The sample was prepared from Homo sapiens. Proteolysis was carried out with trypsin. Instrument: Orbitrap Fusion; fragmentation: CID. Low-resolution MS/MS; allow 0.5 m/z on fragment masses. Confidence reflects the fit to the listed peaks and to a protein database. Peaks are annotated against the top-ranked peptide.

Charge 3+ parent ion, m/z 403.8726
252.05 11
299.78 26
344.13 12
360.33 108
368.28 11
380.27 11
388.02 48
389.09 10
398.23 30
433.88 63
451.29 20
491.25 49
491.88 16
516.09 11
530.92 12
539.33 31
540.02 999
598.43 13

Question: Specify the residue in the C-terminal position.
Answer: K, that is, lysine.

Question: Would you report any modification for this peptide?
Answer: Yes, a TMTpro tag on K7.

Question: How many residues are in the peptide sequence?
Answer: It has 7 residues.

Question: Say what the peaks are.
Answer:
m/z 299.78: y_2++
m/z 433.88: y_4++
m/z 491.25: y_5++
m/z 540.02: y_6++
m/z 360.33: y_6+++

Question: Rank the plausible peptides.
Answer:
  MPDMHFK[TMTpro] (high, 99%)

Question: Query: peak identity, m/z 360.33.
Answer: m/z 360.33 is due to y_6+++, that is, the last 6 residues (PDMHFK), charge 3+.